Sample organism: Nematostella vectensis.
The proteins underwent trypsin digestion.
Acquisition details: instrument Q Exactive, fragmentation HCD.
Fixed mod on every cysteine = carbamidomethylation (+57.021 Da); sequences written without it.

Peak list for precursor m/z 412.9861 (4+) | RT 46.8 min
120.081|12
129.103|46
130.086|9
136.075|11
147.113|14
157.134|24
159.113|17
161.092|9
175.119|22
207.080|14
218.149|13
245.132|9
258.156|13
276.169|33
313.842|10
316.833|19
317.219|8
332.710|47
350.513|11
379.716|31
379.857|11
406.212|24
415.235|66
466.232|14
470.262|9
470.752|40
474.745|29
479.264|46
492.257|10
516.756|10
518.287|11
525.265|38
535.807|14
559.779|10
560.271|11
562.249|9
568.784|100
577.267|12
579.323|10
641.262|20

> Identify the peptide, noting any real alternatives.
1) HKEALLQAAATPSRR (prob. 99%)

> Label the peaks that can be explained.
415.235 y8^2+ | 479.264 y9^2+ | 470.752 y9-NH3^2+ | 379.716 y7^2+ | 175.119 y1 | 535.807 y10^2+ | 258.156 y4^2+ | 579.323 b5 | 470.262 y9-H2O^2+

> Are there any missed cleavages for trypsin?
It contains 2, located after K2 and R14.

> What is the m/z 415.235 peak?
That peak, m/z 415.235, is y8^2+: the last 8 residues (AAATPSRR), charge 2+.

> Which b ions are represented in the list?
b5.